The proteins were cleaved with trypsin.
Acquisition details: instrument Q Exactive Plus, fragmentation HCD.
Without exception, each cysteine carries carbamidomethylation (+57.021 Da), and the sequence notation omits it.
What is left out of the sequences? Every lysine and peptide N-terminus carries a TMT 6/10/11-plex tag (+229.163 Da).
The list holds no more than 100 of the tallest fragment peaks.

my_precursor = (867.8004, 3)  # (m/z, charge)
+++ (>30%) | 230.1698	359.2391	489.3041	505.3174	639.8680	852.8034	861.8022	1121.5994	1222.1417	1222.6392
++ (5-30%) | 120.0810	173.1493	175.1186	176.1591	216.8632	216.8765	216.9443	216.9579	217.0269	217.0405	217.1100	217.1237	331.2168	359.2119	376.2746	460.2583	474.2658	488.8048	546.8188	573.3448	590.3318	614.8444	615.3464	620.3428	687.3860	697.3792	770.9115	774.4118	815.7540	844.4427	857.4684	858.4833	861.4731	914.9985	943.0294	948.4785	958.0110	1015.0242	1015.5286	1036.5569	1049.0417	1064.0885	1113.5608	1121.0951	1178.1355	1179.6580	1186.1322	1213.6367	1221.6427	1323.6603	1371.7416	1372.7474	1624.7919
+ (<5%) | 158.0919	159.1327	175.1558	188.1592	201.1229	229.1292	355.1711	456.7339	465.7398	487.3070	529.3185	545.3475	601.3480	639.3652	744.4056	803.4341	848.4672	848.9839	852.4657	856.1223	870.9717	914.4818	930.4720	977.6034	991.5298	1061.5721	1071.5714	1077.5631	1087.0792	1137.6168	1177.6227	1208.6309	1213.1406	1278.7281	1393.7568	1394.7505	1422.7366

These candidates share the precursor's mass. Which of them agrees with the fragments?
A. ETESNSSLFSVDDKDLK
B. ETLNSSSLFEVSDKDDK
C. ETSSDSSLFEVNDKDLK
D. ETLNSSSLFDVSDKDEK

D, namely ETLNSSSLFDVSDKDEK. For the b and y ions, the match counts are 5 for A, 18 for B, 5 for C and 32 for D.

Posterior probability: 0.99
Fragment assignments: 489.3041 (y4(2+)), 639.8680 (y7(2+)), 230.1698 (whole tag), 861.8022 (prec-H2O(3+)), 505.3174 (y2), 1323.6603 (b10), 1049.0417 (b15(2+)), 359.2119 (b1), 376.2746 (y1), 687.3860 (b4), 1624.7919 (b13), 590.3318 (y6(2+)), 573.3448 (b3), 460.2583 (b2), 1015.5286 (y14(2+)+i), 620.3428 (y3), 948.4785 (b7), 1113.5608 (b16(2+)), 1179.6580 (y6), 546.8188 (y5(2+)), 331.2168 (a1), 1015.0242 (y14(2+)), 774.4118 (b5), 958.0110 (y13(2+)), 697.3792 (y8(2+)), 120.0810 (immonium F), 770.9115 (y9(2+)), 1061.5721 (b8), 870.9717 (y11(2+)), 914.4818 (y12(2+)), 991.5298 (b14(2+)), 977.6034 (y4), 1071.5714 (y15(2+)), 1208.6309 (b9), 545.3475 (a3), 1394.7505 (y8+i), 1393.7568 (y8), 1278.7281 (y7), 487.3070 (y2-H2O), 1422.7366 (b11), 930.4720 (b7-H2O), 201.1229 (int SL)